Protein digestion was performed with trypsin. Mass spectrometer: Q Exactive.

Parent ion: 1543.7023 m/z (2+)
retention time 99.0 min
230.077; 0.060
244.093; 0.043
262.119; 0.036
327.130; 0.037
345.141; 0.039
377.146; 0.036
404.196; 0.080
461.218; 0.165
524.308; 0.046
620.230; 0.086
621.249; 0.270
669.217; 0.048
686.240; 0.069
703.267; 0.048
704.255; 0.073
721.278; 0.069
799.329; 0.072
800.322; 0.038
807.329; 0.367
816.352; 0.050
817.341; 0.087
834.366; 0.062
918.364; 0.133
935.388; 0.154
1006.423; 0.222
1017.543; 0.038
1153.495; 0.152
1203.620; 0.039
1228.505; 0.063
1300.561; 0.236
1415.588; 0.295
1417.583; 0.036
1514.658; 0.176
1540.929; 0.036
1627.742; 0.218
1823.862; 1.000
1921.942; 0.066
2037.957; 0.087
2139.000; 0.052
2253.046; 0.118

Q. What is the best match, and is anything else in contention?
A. DNFNETLNTDVPVLVDFFAQWC[+57.0215]GPC[+57.0215]K
Confidence in the match: 99%

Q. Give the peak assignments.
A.
* 404.196 = y3
* 461.218 = y4
* 621.249 = y5
* 807.329 = y6
* 935.388 = y7
* 1006.423 = y8
* 1153.495 = y9
* 1300.561 = y10
* 1415.588 = y11
* 1514.658 = y12
* 1627.742 = y13
* 1823.862 = y15
* 2037.957 = y17
* 2139.000 = y18
* 2253.046 = y19
* 230.077 = b2
* 377.146 = b3
* 620.230 = b5
* 721.278 = b6
* 834.366 = b7
* 918.364 = y7-NH3
* 703.267 = b6-H2O
* 704.255 = b6-NH3
* 816.352 = b7-H2O
* 817.341 = b7-NH3
* 244.093 = internal NE
* 262.119 = internal NF
* 327.130 = internal NET-H2O
* 345.141 = internal NET
* 524.308 = internal PVLVD

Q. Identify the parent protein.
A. Thioredoxin (trxA, A0A0B7GX02, Treponema phagedenis), residues 9 to 34.

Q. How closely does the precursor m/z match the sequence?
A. The calculated m/z is 1543.7048, so the error is -1.6 ppm.

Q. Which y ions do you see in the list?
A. y3, y4, y5, y6, y7, y8, y9, y10, y11, y12, y13, y15, y17, y18 and y19.

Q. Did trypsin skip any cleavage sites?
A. Zero missed sites.